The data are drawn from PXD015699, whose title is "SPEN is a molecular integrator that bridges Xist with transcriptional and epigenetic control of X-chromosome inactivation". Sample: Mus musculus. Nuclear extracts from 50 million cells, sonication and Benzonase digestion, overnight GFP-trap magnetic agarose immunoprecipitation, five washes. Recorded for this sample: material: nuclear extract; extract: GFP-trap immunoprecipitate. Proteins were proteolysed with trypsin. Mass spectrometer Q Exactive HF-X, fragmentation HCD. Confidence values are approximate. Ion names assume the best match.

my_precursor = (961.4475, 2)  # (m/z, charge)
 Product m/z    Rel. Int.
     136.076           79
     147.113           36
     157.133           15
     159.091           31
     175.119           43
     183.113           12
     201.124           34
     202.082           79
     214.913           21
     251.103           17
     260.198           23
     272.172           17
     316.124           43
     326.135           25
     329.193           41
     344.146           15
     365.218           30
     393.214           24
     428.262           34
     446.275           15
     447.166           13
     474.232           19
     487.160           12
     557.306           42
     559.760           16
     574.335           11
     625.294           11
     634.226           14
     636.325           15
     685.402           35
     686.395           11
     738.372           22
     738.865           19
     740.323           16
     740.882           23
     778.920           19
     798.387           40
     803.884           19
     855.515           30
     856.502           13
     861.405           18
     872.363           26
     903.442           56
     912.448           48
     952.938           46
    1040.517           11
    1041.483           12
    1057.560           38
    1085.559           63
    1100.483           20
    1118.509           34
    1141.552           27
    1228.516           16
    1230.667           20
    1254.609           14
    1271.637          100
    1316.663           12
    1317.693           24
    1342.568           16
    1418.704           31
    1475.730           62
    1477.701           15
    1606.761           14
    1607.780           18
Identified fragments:
y1 175.12
y2 272.17
y3 329.19
y4 428.26
y5 557.31
y6 685.40
y8 855.52
y10 1085.56
y11 1271.64
y11++ 636.33
y12 1418.70
y13 1475.73
y13++ 738.37
y14 1606.76
y14++ 803.88
b2 202.08
b3 316.12
b4 447.17
y11-NH3 1254.61
b5-NH3 487.16
b6-NH3 634.23
parent-NH3++ 952.94
imm. W 159.09
Matches:
- NSNMGFWDDAVKEVGPR, confident
Mods: none | Formula: C83H124N24O27S | Calculated mass: 1920.8788 Da | Precursor error: +0.8 ppm | Bond coverage: 13 of 16 | From protein: GRB10-interacting GYF protein 2 (Gigyf2, Q6Y7W8) | Neutral mass: 1920.880 Da